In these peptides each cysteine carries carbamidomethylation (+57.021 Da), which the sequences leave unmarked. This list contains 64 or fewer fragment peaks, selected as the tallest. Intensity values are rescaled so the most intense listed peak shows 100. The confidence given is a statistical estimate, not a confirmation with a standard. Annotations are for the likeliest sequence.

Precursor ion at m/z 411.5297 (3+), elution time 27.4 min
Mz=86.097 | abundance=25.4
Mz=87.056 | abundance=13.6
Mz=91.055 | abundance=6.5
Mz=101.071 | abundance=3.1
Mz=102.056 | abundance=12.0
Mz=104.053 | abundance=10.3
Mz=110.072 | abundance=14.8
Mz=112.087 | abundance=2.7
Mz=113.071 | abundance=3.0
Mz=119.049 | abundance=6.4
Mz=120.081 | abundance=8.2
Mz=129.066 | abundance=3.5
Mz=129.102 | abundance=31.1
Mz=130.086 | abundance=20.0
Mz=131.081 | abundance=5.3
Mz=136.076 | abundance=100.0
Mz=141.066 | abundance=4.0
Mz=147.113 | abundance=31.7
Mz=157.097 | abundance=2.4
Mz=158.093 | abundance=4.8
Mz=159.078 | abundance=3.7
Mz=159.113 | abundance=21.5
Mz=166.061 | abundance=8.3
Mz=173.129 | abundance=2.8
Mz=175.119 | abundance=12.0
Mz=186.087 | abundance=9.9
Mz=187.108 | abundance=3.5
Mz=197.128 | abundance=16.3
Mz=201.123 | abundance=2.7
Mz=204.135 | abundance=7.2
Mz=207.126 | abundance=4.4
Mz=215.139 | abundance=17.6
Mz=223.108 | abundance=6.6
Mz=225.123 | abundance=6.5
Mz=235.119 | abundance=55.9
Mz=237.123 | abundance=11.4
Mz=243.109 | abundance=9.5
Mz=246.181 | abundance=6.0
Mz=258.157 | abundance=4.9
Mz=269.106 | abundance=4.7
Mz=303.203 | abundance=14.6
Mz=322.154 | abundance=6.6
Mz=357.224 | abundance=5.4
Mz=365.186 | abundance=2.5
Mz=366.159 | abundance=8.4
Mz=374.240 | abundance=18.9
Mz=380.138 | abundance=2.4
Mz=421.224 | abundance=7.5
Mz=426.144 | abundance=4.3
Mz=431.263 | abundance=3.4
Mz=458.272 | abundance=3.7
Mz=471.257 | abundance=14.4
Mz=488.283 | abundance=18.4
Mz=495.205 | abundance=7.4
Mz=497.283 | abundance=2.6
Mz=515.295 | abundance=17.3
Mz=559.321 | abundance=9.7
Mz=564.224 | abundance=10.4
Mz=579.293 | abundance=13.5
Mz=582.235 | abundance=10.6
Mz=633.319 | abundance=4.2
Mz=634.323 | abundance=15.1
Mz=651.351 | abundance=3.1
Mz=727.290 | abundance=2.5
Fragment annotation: 87.056 [immonium N] | 101.071 [int. AG-CO] | 102.056 [immonium E] | 104.053 [immonium M] | 110.072 [immonium H] | 129.066 [int. AG] | 129.102 [y1-H2O] | 130.086 [y1-NH3] | 136.076 [immonium Y] | 147.113 [y1] | 157.097 [int. GV] | 158.093 [int. NA-CO] | 186.087 [int. NA] | 207.126 [a2] | 235.119 [b2] | 243.109 [int. NAG] | 246.181 [y2] | 269.106 [int. HM] | 303.203 [y3] | 366.159 [b3] | 374.240 [y4] | 471.257 [y5-NH3] | 488.283 [y5] | 495.205 [b4] | 564.224 [b5-H2O] | 582.235 [b5] | 634.323 [y6-NH3] | 651.351 [y6] | 727.290 [b6-H2O]
Interpretation: PHMESYNAGVK
Confidence: firm, 99%
Modified residues: none
Chemical formula: C53H81N15O17S
Theoretical neutral mass: 1231.5656 Da
Mass error: +1.4 ppm
Explained intensity: 63%
Backbone bonds with an ion: 9 of 10
Species: Homo sapiens
Order taken from the database: P1-H2

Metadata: Organism(s): Homo sapiens. Sample details: material: cell line; strain: JHOS4. Digest: trypsin. The peptide ions were fragmented by HCD.